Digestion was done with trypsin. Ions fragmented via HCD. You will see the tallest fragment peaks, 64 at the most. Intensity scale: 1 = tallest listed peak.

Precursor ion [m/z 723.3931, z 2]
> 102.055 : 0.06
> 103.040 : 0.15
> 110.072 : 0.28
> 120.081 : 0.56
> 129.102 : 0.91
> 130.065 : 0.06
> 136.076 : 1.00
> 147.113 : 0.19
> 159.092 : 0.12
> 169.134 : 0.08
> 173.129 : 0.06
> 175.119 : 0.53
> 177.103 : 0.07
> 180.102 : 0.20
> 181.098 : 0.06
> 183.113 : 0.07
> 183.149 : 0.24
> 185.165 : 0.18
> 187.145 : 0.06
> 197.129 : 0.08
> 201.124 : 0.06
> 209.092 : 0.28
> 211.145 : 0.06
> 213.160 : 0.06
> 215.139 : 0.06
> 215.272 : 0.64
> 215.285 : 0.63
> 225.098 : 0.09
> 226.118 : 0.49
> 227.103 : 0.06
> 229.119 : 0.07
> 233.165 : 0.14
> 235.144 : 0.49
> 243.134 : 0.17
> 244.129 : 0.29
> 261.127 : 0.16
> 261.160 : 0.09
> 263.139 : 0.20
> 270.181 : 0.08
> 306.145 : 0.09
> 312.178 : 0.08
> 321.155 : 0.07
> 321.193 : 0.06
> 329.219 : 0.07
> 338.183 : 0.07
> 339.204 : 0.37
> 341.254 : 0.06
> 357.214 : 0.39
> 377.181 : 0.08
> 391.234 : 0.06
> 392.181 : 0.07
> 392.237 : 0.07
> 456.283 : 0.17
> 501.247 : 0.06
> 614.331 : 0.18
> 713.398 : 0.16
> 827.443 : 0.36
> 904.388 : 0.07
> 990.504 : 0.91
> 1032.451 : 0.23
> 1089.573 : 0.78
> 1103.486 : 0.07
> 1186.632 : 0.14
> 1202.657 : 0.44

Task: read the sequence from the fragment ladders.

For the precursor at m/z 723.3931 in charge state 2+, the neutral mass is 1444.772 Da.

y ladder, read from the C-terminal end, beginning with water plus a proton (19.018):
y1 175.119: +156.101 = R
y2 338.183: +163.064 = Y
y3 501.247: +163.064 = Y
y4 614.331: +113.084 = L/I
y5 713.398: +99.067 = V
y6 827.443: +114.045 = N
y7 990.504: +163.061 = Y
y8 1089.573: +99.069 = V
y9 1202.657: +113.084 = L/I
What remains between the final y ion and the whole peptide (MH+)? 243.12 = a mass that would fit D + K, or R + S

b series, N-terminal end first, starting from the mass of a proton (1.007):
b2 244.129: +243.122 = a mass that would fit D + K, or R + S
b3 357.214: +113.085 = L/I
b4 456.283: +99.069 = V

The steps fix (243.122 Da)LVYNVLYYR, where a mass stands for residues that they leave open. Leu and Ile weigh the same, so both are written L.

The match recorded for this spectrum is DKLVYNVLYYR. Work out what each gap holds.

DK weighs 243.122, for the gap of 243.122.
Peptide mass: 1444.771 Da (calculated).

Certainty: 99%
Ion assignments:
136.076 → Imm-Y
175.119 → y1
185.165 → LV-CO internal
213.160 → LV internal
226.118 → b2-H2O
227.103 → b2-NH3
235.144 → VY-CO internal
244.129 → b2
263.139 → VY internal
321.155 → y2-NH3
329.219 → a3
338.183 → y2
339.204 → b3-H2O
341.254 → KLV internal
357.214 → b3
377.181 → VYN internal
456.283 → b4
501.247 → y3
614.331 → y4
713.398 → y5
827.443 → y6
990.504 → y7
1089.573 → y8
1202.657 → y9